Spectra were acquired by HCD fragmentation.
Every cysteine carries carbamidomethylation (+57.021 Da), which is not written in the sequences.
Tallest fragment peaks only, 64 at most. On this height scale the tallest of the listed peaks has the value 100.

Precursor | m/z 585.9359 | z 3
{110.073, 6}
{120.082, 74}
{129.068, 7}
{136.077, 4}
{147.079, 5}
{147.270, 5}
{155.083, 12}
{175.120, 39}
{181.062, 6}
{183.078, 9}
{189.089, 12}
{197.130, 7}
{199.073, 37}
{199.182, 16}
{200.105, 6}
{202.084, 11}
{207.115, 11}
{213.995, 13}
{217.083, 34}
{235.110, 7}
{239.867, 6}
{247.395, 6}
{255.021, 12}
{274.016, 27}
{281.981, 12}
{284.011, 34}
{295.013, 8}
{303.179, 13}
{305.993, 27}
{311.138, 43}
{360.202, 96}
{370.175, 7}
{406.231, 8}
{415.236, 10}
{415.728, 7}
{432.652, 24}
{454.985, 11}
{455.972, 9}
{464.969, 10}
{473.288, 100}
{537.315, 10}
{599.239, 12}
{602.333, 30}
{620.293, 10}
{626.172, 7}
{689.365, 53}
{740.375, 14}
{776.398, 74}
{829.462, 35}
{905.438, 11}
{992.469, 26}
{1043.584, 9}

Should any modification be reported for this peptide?
No reportable modification.

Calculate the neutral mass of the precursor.
Using (m/z − 1.00728) × 3, the mass is 1754.786 Da.

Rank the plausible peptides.
1. EAQSNSFSESSELGQR: almost certain, 99%

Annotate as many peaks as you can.
  175.120 y1 +R
  303.179 y2 +Q
  360.202 y3 +G
  473.288 y4 +L
  602.333 y5 +E
  689.365 y6 +S
  776.398 y7 +S
  905.438 y8 +E
  992.469 y9 +S
  183.078 b2-H2O
  311.138 b3-H2O
  599.239 b6-H2O
  189.089 internal SE-CO
  199.073 internal SE-H2O
  200.105 internal AQ
  202.084 internal SN
  207.115 internal SF-CO
  217.083 internal SE
  235.110 internal SF
  120.082 Imm-F

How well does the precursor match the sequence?
Calculated m/z: 585.9309; error: +8.6 ppm.

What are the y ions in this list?
y1, y2, y3, y4, y5, y6, y7, y8 and y9.

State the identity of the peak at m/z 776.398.
It is y7 at m/z 776.398: the last 7 residues (SSELGQR), charge 1+.

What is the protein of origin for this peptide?
Zinc finger matrin-type protein 3 (ZMAT3, Q9HA38), residues 179 to 194.